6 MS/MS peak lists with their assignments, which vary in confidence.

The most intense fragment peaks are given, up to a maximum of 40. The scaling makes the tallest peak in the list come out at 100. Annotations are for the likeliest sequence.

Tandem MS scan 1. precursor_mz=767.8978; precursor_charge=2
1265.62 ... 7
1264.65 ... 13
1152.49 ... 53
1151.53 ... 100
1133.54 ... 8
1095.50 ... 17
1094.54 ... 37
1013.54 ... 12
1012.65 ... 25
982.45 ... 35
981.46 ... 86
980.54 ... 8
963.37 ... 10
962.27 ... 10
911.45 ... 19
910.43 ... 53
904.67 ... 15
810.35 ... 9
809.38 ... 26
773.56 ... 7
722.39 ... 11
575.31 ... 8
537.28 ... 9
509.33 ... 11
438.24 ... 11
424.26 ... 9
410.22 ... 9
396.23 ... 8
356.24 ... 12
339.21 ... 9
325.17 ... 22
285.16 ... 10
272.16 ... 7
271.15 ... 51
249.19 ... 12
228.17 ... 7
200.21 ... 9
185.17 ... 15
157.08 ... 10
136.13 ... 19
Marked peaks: 157.08 (b2) | 185.17 (y1) | 271.15 (b3) | 356.24 (a4) | 410.22 (y3-H2O) | 424.26 (b5-NH3) | 537.28 (b6-NH3) | 575.31 (y4) | 722.39 (y5) | 809.38 (y6) | 810.35 (y6 M+1) | 910.43 (y7) | 911.45 (y7 M+1) | 963.37 (y8-H2O) | 981.46 (y8) | 982.45 (y8 M+1) | 1094.54 (y9) | 1095.50 (y9 M+1) | 1133.54 (y10-H2O) | 1151.53 (y10) | 1152.49 (y10 M+1) | 1264.65 (y11) | 1265.62 (y11 M+1)
Candidate: VGNLGLATSFFNER(+10) (high)
Modified residues: a heavy SILAC label on R14
Precursor mass error: -0.3 ppm
Share of listed intensity explained: 75%
Bonds covered: 10 of 13

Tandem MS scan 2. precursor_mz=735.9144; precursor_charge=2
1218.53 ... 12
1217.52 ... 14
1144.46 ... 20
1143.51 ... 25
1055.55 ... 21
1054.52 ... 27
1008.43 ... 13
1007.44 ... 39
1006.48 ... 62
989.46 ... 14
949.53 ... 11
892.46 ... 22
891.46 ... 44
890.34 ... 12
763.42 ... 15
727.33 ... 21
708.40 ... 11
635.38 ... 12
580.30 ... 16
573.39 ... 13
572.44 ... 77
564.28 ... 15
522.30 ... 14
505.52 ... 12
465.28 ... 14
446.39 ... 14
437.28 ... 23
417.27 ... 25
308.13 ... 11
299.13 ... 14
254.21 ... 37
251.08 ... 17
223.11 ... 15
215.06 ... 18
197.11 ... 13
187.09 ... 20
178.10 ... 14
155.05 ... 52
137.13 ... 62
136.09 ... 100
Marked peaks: 136.09 (Imm-Y) | 155.05 (y1) | 187.09 (a2) | 197.11 (b2-H2O) | 215.06 (b2) | 254.21 (y2) | 417.27 (y3) | 437.28 (a4) | 446.39 (b8++) | 465.28 (b4) | 522.30 (b5) | 572.44 (y9++) | 580.30 (y4) | 635.38 (b6) | 708.40 (y5) | 763.42 (b7) | 891.46 (b8) | 892.46 (b8 M+1) | 949.53 (y7) | 989.46 (y8-NH3) | 1006.48 (y8) | 1007.44 (y8 M+1) | 1054.52 (b9) | 1055.55 (b9 M+1) | 1143.51 (y9) | 1144.46 (y9 M+1) | 1217.52 (b10) | 1218.53 (b10 M+1)
Candidate: LTLHGLQQYYVK(+8) (high)
Modified residues: a heavy SILAC label on K12
Precursor mass error: +1.4 ppm
Share of listed intensity explained: 78%
Bonds covered: 10 of 11

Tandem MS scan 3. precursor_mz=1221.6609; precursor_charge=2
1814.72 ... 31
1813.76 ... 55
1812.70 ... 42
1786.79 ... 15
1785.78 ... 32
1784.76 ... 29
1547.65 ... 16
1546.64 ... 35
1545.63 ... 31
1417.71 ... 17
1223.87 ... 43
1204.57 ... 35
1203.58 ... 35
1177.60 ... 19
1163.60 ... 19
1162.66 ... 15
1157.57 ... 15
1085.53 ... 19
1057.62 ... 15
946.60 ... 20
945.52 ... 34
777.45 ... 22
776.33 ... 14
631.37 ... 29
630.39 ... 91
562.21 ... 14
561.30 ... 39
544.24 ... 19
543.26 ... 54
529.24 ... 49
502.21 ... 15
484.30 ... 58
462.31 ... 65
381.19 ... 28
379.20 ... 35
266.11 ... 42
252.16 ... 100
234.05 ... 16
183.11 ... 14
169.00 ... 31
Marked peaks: nothing assigned
Candidate: unassigned

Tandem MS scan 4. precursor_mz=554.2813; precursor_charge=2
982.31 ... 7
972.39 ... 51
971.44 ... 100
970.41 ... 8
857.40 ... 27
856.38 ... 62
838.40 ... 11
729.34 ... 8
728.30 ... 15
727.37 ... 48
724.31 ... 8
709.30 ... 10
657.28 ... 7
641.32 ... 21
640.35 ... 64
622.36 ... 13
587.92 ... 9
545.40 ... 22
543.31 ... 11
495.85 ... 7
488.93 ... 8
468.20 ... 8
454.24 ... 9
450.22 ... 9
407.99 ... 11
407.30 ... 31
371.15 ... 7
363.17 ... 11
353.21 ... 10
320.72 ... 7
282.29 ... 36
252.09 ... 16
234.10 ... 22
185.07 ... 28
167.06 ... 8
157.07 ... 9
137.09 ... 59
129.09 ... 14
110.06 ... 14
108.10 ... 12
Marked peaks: 167.06 (y1-H2O) | 185.07 (y1) | 234.10 (b2-H2O) | 252.09 (b2) | 320.72 (y5++) | 353.21 (a3 or y2-H2O) | 363.17 (b3-H2O) | 371.15 (y2) | 450.22 (b4-H2O) | 454.24 (y3-H2O) | 468.20 (b4) | 543.31 (y4) | 545.40 (prec-H2O++) | 622.36 (y5-H2O) | 640.35 (y5) | 641.32 (y5 M+1) | 709.30 (y6-H2O or a7) | 727.37 (y6) | 728.30 (y6 M+1) | 838.40 (y7-H2O) | 856.38 (y7) | 857.40 (y7 M+1) | 971.44 (y8) | 972.39 (y8 M+1)
Candidate: K(+8)DESPATWR(+10) (high)
Modified residues: a heavy SILAC label on K1 and a heavy SILAC label on R9
Precursor mass error: +0.5 ppm
Share of listed intensity explained: 70%
Bonds covered: 7 of 8

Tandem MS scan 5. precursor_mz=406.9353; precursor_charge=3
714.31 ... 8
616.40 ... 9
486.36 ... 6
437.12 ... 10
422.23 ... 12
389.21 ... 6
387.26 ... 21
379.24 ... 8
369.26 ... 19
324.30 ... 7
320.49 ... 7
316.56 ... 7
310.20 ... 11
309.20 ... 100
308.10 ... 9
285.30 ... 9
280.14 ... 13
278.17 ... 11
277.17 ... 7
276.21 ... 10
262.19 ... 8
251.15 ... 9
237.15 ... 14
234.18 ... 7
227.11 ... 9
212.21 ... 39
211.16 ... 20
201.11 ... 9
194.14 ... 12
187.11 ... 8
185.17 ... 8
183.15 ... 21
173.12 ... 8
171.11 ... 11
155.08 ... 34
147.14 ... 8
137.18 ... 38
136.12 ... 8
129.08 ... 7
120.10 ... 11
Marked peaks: 137.18 (y1-H2O) | 155.08 (y1) | 194.14 (y2-H2O or b3++) | 212.21 (y2) | 285.30 (b5-H2O++) | 309.20 (y3) | 369.26 (b3-H2O) | 387.26 (b3) | 422.23 (y4) | 486.36 (b4)
Candidate: K(+8)IHVTPLIPGK(+8) (high)
Modified residues: a heavy SILAC label on K1 and a heavy SILAC label on K11
Precursor mass error: +0.8 ppm
Share of listed intensity explained: 50%
Bonds covered: 6 of 10

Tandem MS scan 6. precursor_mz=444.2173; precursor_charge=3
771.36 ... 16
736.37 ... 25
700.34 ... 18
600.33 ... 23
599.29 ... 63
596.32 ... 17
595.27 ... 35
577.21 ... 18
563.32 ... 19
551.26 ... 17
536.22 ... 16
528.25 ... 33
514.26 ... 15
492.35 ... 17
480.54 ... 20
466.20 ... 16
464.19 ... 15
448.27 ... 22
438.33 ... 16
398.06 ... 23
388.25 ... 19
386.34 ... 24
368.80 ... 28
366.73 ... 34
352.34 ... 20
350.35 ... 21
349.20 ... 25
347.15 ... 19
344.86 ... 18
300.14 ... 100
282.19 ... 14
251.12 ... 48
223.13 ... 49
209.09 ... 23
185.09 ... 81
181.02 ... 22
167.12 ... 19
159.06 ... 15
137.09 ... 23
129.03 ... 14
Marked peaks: 167.12 (y1-H2O) | 185.09 (y1) | 223.13 (a2) | 251.12 (b2) | 300.14 (y2) | 347.15 (b3-H2O) | 366.73 (b6++) | 368.80 (y6++) | 448.27 (b4-H2O) | 466.20 (b4) | 528.25 (y4) | 577.21 (b5-H2O) | 595.27 (b5) | 596.32 (b5 M+1) | 599.29 (y5) | 600.33 (y5 M+1) | 736.37 (y6)
Candidate: HLNTEHALDDR(+10) (high)
Modified residues: a heavy SILAC label on R11
Precursor mass error: -0.0 ppm
Share of listed intensity explained: 59%
Bonds covered: 7 of 10

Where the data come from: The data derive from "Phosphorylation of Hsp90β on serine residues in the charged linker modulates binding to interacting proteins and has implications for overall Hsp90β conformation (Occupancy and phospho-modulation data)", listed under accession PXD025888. This sample is of Homo sapiens origin. Spectrometer: Orbitrap Fusion. MS2 resolution: low (0.5 m/z tolerance).